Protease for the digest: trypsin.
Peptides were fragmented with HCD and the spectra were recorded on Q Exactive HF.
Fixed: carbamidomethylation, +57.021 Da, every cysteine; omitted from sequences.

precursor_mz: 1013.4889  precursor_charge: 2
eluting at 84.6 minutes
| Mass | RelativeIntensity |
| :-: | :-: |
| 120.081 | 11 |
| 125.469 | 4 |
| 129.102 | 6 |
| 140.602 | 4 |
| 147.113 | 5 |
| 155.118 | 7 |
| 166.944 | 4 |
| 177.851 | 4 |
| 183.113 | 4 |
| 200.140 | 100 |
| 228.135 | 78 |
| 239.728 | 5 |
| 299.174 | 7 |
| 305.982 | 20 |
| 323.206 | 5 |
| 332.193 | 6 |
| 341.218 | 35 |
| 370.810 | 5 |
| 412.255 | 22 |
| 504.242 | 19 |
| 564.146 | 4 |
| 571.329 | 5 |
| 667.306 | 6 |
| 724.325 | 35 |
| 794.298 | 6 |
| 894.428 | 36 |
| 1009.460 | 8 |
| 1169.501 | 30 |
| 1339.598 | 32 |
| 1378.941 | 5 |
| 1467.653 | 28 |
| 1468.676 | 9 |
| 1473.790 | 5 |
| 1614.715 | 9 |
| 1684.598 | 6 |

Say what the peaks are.
147.113 -> y1+ +K, 332.193 -> y3+ +NA, 504.242 -> y5+ +GD, 667.306 -> y6+ +Y, 724.325 -> y7+ +G, 894.428 -> y9+ +GL, 1009.460 -> y10+ +D, 1339.598 -> y13+ +GIC, 1467.653 -> y15+ +GA, 1614.715 -> y16+ +F, 228.135 -> b2+ +NI, 341.218 -> b3+ +I, 412.255 -> b4+ +A, 129.102 -> y1-H2O+, 323.206 -> b3-H2O+, 200.140 -> a2+, 299.174 -> int GAGI, 120.081 -> Imm-F

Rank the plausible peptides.
NIIAFGAGICDGLGYGDNAK (confidence 0.99)